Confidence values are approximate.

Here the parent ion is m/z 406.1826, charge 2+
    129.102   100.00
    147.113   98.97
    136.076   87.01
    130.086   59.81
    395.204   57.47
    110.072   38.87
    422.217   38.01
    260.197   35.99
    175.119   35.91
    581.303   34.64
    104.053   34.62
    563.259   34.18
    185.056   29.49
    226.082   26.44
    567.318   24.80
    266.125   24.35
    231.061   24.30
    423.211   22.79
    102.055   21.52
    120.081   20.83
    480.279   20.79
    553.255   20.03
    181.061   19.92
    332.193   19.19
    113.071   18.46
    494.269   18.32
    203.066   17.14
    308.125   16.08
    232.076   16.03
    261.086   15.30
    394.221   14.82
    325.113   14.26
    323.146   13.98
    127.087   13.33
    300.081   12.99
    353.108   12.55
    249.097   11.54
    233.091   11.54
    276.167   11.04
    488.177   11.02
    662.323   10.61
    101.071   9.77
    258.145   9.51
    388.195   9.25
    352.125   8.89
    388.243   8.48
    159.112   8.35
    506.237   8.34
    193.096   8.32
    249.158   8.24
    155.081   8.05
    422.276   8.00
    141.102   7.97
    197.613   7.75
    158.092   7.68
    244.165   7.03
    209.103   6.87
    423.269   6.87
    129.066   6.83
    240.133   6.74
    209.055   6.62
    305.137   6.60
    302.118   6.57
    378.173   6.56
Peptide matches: {"DDSVGYR": "secure, 98%"}
Chemical formula: C33H50N10O14
Explained intensity: 22%
Cleavages seen: 4 of 6
From protein: ER membrane protein complex subunit 1 (Emc1, Q8C7X2)
Residues: 415-421
Assigned peaks:
    129.102   100.00 unassigned
    147.113   98.97 unassigned
    136.076   87.01 imm. Y
    130.086   59.81 unassigned
    395.204   57.47 y3
    110.072   38.87 unassigned
    422.217   38.01 unassigned
    260.197   35.99 unassigned
    175.119   35.91 y1
    581.303   34.64 y5
    104.053   34.62 unassigned
    563.259   34.18 unassigned
    185.056   29.49 unassigned
    226.082   26.44 unassigned
    567.318   24.80 unassigned
    266.125   24.35 unassigned
    231.061   24.30 b2
    423.211   22.79 unassigned
    102.055   21.52 unassigned
    120.081   20.83 unassigned
    480.279   20.79 unassigned
    553.255   20.03 unassigned
    181.061   19.92 unassigned
    332.193   19.19 unassigned
    113.071   18.46 unassigned
    494.269   18.32 y4
    203.066   17.14 a2
    308.125   16.08 unassigned
    232.076   16.03 unassigned
    261.086   15.30 unassigned
    394.221   14.82 unassigned
    325.113   14.26 unassigned
    323.146   13.98 unassigned
    127.087   13.33 unassigned
    300.081   12.99 b3-H2O
    353.108   12.55 unassigned
    249.097   11.54 unassigned
    233.091   11.54 unassigned
    276.167   11.04 unassigned
    488.177   11.02 unassigned
    662.323   10.61 unassigned
    101.071   9.77 unassigned
    258.145   9.51 unassigned
    388.195   9.25 unassigned
    352.125   8.89 unassigned
    388.243   8.48 unassigned
    159.112   8.35 unassigned
    506.237   8.34 unassigned
    193.096   8.32 unassigned
    249.158   8.24 unassigned
    155.081   8.05 unassigned
    422.276   8.00 unassigned
    141.102   7.97 unassigned
    197.613   7.75 unassigned
    158.092   7.68 y1-NH3
    244.165   7.03 unassigned
    209.103   6.87 unassigned
    423.269   6.87 unassigned
    129.066   6.83 unassigned
    240.133   6.74 unassigned
    209.055   6.62 unassigned
    305.137   6.60 unassigned
    302.118   6.57 unassigned
    378.173   6.56 y3-NH3

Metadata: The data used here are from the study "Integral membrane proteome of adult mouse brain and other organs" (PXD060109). Source species: Mus musculus. Conditions of this sample: genotype: wild type; material: kidney; extract: integral membrane fraction (carbonate-extracted); time: adult. Digestion was done with trypsin.